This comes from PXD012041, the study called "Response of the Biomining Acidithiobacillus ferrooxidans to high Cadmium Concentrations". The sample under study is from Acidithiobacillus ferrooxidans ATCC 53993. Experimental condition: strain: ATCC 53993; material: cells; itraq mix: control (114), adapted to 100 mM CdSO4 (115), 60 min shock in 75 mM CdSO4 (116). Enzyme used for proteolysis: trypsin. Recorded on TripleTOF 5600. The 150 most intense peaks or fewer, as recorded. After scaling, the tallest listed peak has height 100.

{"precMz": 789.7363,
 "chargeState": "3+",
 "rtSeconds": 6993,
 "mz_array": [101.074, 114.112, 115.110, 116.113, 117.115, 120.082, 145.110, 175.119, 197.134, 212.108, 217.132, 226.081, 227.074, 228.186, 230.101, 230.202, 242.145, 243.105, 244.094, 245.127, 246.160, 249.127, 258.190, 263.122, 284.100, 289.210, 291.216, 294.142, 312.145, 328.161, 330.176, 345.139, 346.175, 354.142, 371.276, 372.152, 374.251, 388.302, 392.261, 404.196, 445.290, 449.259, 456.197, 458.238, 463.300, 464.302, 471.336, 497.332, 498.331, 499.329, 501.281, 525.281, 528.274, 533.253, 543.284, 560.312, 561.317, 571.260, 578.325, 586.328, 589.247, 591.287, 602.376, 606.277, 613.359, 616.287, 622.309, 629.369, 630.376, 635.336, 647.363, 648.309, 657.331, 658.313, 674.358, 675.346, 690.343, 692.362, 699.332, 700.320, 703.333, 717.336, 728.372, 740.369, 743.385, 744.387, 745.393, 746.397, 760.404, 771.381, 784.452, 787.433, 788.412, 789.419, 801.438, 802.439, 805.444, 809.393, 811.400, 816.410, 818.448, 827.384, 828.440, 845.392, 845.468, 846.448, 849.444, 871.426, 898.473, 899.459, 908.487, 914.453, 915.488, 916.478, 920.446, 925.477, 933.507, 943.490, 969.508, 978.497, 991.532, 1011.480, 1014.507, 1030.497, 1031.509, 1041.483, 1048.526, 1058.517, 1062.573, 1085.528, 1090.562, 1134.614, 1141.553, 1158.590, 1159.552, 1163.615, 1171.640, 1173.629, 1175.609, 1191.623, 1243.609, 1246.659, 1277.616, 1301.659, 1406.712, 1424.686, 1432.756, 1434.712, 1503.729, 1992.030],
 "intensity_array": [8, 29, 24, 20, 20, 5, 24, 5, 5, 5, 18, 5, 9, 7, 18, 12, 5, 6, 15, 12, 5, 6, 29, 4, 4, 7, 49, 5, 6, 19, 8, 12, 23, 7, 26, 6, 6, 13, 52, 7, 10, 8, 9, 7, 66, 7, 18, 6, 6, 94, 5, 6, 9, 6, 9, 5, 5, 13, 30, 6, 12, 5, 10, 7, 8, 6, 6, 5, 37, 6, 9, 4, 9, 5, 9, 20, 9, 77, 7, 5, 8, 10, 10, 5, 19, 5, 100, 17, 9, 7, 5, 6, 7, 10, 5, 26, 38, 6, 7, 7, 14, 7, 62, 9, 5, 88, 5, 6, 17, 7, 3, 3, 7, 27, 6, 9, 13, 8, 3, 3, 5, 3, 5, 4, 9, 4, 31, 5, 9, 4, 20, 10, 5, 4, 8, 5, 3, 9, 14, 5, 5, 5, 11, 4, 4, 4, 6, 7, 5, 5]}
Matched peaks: 291.216 is y(1); 392.261 is y(2); 463.300 is y(3); 578.325 is y(4); 692.362 is y(5); 805.444 is y(6); 933.507 is y(7); 1048.526 is y(8); 1277.616 is y(10); 1424.686 is y(11); 258.190 is b(1); 371.276 is b(2); 499.329 is b(3); 630.376 is b(4); 745.393 is b(5); 846.448 is b(6); 943.490 is b(7); 1090.562 is b(8); 1191.623 is b(9); 1434.712 is b(11); 374.251 is y(2)-H2O; 445.290 is y(3)-H2O; 560.312 is y(4)-H2O; 674.358 is y(5)-H2O; 675.346 is y(5)-NH3; 787.433 is y(6)-H2O; 915.488 is y(7)-H2O; 916.478 is y(7)-NH3; 1031.509 is y(8)-NH3; 1158.590 is y(9)-H2O; 1159.552 is y(9)-NH3; 1406.712 is y(11)-H2O; 1503.729 is y(12)-H2O; 613.359 is b(4)-NH3; 728.372 is b(5)-NH3; 828.440 is b(6)-H2O; 925.477 is b(7)-H2O; 1173.629 is b(9)-H2O; 1301.659 is b(10)-H2O; 230.202 is a(1); 471.336 is a(3); 602.376 is a(4); 818.448 is a(6); 1062.573 is a(8); 1163.615 is a(9); 217.132 is internal-PF-CO; 245.127 is internal-PF; 328.161 is internal-TPF-H2O; 345.139 is internal-TQD; 346.175 is internal-TPF; 372.152 is internal-QDQ; 120.082 is imm. F; 145.110 is cleaved tag; 114.112 is reporter ion; 115.110 is reporter ion; 116.113 is reporter ion; 117.115 is reporter ion; 464.302 is y(3) M+1; 746.397 is b(5) M+1
Rank 1: [+144.1021]-ILQMDTPFTQDQINDATK[+144.1021]
Posterior probability: 0.99
Molecular formula: C97[13C]6H167N25[15N]2O34S | Monoisotopic mass: 2366.2031 Da | Mass error: -6.8 ppm | Matched intensity: 67% | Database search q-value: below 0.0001 | From protein: Branched-chain-amino-acid aminotransferase (ilvE, B7J566) | Taxon: Acidithiobacillus ferrooxidans | Observed mass: 2366.187 Da | Order not fixed by the main ion series: none